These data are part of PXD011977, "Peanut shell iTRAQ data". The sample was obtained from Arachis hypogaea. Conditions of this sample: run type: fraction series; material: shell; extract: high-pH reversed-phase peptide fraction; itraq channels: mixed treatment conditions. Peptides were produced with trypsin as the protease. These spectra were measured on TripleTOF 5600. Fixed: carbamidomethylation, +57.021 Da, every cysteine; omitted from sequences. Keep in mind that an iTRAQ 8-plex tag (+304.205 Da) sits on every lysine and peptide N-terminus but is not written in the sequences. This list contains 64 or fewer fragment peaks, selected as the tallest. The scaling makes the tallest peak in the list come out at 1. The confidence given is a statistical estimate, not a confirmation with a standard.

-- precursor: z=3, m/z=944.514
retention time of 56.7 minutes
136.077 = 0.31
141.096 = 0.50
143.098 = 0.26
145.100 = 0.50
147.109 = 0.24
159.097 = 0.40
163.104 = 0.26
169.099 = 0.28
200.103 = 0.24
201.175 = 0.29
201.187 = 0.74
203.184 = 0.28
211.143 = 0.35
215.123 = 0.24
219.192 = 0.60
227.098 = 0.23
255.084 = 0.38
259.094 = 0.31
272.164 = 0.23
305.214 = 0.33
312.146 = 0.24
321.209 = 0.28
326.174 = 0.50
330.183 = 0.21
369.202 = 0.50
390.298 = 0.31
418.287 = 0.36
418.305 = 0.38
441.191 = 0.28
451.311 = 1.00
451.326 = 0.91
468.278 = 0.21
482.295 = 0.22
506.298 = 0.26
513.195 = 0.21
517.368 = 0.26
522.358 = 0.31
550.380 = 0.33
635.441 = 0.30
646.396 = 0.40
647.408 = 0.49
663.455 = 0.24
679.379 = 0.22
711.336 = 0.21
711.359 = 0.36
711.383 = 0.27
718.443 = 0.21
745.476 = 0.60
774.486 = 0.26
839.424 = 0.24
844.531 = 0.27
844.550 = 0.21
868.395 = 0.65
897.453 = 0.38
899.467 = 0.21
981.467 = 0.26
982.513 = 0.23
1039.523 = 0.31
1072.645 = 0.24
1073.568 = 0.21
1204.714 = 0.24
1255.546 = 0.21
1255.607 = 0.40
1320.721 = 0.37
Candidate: YQDWAATDPLDLFEAQIVK, 0.90
Intensity explained: 17%
Cleavages seen: 7 of 18
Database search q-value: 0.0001
Annotated peaks:
136.077 = 0.31 <Imm-Y>
141.096 = 0.50 <unknown>
143.098 = 0.26 <unknown>
145.100 = 0.50 <unknown>
147.109 = 0.24 <unknown>
159.097 = 0.40 <unknown>
163.104 = 0.26 <unknown>
169.099 = 0.28 <unknown>
200.103 = 0.24 <unknown>
201.175 = 0.29 <unknown>
201.187 = 0.74 <unknown>
203.184 = 0.28 <unknown>
211.143 = 0.35 <unknown>
215.123 = 0.24 <unknown>
219.192 = 0.60 <unknown>
227.098 = 0.23 <unknown>
255.084 = 0.38 <unknown>
259.094 = 0.31 <unknown>
272.164 = 0.23 <unknown>
305.214 = 0.33 <cleaved tag>
312.146 = 0.24 <unknown>
321.209 = 0.28 <unknown>
326.174 = 0.50 <unknown>
330.183 = 0.21 <unknown>
369.202 = 0.50 <unknown>
390.298 = 0.31 <unknown>
418.287 = 0.36 <unknown>
418.305 = 0.38 <unknown>
441.191 = 0.28 <unknown>
451.311 = 1.00 <y1>
451.326 = 0.91 <unknown>
468.278 = 0.21 <b1>
482.295 = 0.22 <unknown>
506.298 = 0.26 <unknown>
513.195 = 0.21 <unknown>
517.368 = 0.26 <unknown>
522.358 = 0.31 <unknown>
550.380 = 0.33 <y2>
635.441 = 0.30 <unknown>
646.396 = 0.40 <unknown>
647.408 = 0.49 <unknown>
663.455 = 0.24 <unknown>
679.379 = 0.22 <unknown>
711.336 = 0.21 <unknown>
711.359 = 0.36 <b3>
711.383 = 0.27 <unknown>
718.443 = 0.21 <unknown>
745.476 = 0.60 <unknown>
774.486 = 0.26 <unknown>
839.424 = 0.24 <unknown>
844.531 = 0.27 <unknown>
844.550 = 0.21 <unknown>
868.395 = 0.65 <unknown>
897.453 = 0.38 <b4>
899.467 = 0.21 <unknown>
981.467 = 0.26 <unknown>
982.513 = 0.23 <unknown>
1039.523 = 0.31 <b6>
1072.645 = 0.24 <unknown>
1073.568 = 0.21 <unknown>
1204.714 = 0.24 <unknown>
1255.546 = 0.21 <unknown>
1255.607 = 0.40 <b8>
1320.721 = 0.37 <unknown>